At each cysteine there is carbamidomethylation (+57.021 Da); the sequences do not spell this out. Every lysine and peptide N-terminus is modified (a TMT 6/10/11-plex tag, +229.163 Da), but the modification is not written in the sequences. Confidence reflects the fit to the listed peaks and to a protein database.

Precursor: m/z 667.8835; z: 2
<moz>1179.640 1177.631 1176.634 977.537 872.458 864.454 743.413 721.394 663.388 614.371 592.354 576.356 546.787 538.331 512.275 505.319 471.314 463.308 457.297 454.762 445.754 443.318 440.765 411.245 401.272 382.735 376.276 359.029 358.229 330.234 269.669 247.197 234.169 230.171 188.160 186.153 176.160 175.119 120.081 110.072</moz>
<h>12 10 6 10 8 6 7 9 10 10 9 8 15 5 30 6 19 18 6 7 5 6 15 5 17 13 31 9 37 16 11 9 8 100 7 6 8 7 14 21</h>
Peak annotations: cleaved tag = 230.171, b1 = 358.229, y1 = 376.276, b2 = 471.314, y2 = 463.308, a1 = 330.234, b3 = 614.371, y6 = 977.537, y3 = 592.354, y4 = 721.394, b5 = 872.458, b4 = 743.413, y5 = 864.454, a2 = 443.318
Matches: {"QLE[+14.0157]EESK": "very likely"}
Formula: C52[13C]8H101N11[15N]2O20; Intensity explained: 51%; Cleavages seen: 6 of 6; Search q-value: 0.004; Residues whose order the peaks leave open: none

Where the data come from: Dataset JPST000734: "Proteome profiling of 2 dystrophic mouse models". This sample is of Mus musculus origin. Proteins were cut into peptides with trypsin. Instrument used: Q Exactive. Fragmentation used: HCD.